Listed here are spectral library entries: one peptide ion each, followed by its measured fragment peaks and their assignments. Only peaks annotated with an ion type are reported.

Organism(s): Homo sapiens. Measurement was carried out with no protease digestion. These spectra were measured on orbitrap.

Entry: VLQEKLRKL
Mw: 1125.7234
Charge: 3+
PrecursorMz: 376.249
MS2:
84.045(4) (imm E-H2O);
84.082(11) (imm K-NH3);
86.097(50) (imm L/I);
101.072(4) (imm Q);
102.056(3) (imm E);
132.102(3) (y1+);
185.165(25) (a2+);
213.160(3) (b2+);
242.151(9) (internal LQ);
260.198(1) (y2+);
329.242(2) (y5++);
393.764(2) (y6++);
416.296(4) (y3+);
498.328(3) (b8++);
505.332(1) (y8-H2O++);
505.821(3) (y8-NH3++);
529.385(6) (y4+);
657.479(16) (y5+);
768.504(5) (y6-H2O+);
769.489(1) (y6-NH3+);
786.518(28) (y6+);
897.544(44) (y7-NH3+);
914.577(31) (y7+);
1027.664(100) (y8+)
//
Probability correct: 0.99

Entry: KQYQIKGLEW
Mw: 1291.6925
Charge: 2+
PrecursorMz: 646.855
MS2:
101.070(12) (imm Q);
101.108(8) (a1+);
102.056(4) (imm E);
136.076(6) (imm Y);
143.118(11) (internal GL-CO);
159.091(11) (imm W);
171.113(12) (internal GL);
205.098(30) (y1+);
215.138(2) (internal LE-CO);
239.151(17) (b2-H2O+);
240.134(19) (b2-NH3+);
242.150(2) (internal QI);
242.186(6) (internal IK);
243.134(2) (internal LE);
257.161(11) (b2+);
264.136(2) (internal QY-CO);
292.130(18) (internal QY);
299.208(4) (internal IKG);
300.156(5) (internal GLE);
316.130(46) (y2-H2O+);
334.141(6) (y2+);
370.244(3) (internal QIK);
405.214(10) (internal YQI);
420.229(3) (b3+);
428.251(18) (internal KGLE);
531.252(8) (b4-NH3+);
536.298(4) (b9-NH3++);
548.286(5) (b4+);
632.341(28) (y5+);
643.352(2) (b5-H2O+);
644.341(12) (b5-NH3+);
661.369(20) (b5+);
745.423(17) (y6+);
789.463(13) (b6+);
846.484(5) (b7+);
855.475(2) (y7-H2O+);
856.459(5) (y7-NH3+);
873.487(7) (y7+);
931.574(13) (a8+);
942.537(4) (b8-NH3+);
959.568(16) (b8+);
1018.541(2) (y8-H2O+);
1036.550(39) (y8+);
1071.580(2) (b9-NH3+);
1088.610(36) (b9+);
1147.578(11) (y9-NH3+);
1164.608(13) (y9+);
1292.702(100) (parent+)
//
Probability correct: 0.99